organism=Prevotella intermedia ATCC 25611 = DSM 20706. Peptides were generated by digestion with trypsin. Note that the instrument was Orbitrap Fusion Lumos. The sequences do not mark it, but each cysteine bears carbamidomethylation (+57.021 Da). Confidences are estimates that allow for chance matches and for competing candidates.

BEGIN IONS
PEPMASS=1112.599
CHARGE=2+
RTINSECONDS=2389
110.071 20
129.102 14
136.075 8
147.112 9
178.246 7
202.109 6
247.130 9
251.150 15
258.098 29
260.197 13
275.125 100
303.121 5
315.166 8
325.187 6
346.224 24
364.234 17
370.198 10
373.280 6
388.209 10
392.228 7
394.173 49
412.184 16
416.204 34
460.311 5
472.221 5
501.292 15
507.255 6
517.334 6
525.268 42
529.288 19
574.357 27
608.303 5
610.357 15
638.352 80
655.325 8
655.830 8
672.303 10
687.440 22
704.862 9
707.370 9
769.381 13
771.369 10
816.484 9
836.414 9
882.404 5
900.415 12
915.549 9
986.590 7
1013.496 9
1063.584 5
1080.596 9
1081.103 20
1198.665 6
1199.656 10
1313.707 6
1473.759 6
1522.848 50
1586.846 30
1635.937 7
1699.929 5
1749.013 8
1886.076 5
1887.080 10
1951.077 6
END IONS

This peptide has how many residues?
20 residues long.

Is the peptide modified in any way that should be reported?
Yes, the peptide carries oxidation on M9.

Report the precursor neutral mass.
The m/z less the proton mass (1.00728), all multiplied by 2, is 2223.183 Da.

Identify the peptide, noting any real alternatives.
1) HHHLIPLNM(+15.99)EAVEIGGSIIK - 0.99

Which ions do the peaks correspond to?
| m/z | ion |
|---|---|
| 147.112 | y1 |
| 260.197 | y2 |
| 373.280 | y3 |
| 460.311 | y4 |
| 517.334 | y5 |
| 574.357 | y6 |
| 687.440 | y7 |
| 816.484 | y8 |
| 915.549 | y9 |
| 986.590 | y10 |
| 1586.846 | y15 |
| 1699.929 | y16 |
| 275.125 | b2 |
| 412.184 | b3 |
| 525.268 | b4 |
| 638.352 | b5 |
| 655.325 | b11^2+ |
| 704.862 | b12^2+ |
| 769.381 | b13^2+ |
| 129.102 | y1-H2O |
| 1198.665 | y12-CH4SO |
| 1522.848 | y15-CH4SO |
| 1635.937 | y16-CH4SO |
| 1749.013 | y17-CH4SO |
| 1886.076 | y18-CH4SO |
| 394.173 | b3-H2O |
| 507.255 | b4-H2O |
| 1473.759 | b13-CH4SO |
| 247.130 | a2 |
| 610.357 | a5 |
| 1080.596 | p-CH4SO^2+ |
| 251.150 | int. HL |
| 315.166 | int. IGGS |
| 325.187 | int. PLN |
| 364.234 | int. HLI |
| 388.209 | int. HHL |
| 472.221 | int. PLNM(+15.99) |
| 501.292 | int. HHLI |
| 672.303 | int. PLNM(+15.99)EA |
| 110.071 | Imm-H |
| 655.830 | b11^2+ iso1 |
| 1081.103 | p-CH4SO^2+ iso1 |
| 1887.080 | y18-CH4SO iso1 |

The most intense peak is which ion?
At m/z 275.125: b2, corresponding to the first 2 residues (HH), charge 1+.

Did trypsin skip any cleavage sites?
No missed sites.

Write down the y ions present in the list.
y1, y2, y3, y4, y5, y6, y7, y8, y9, y10, y15 and y16.

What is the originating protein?
2-oxoglutarate ferredoxin oxidoreductase subunit gamma (CLI71_07815, A0A0S3UI80), residues 159 to 178 (other genes whose proteins hold it: 4).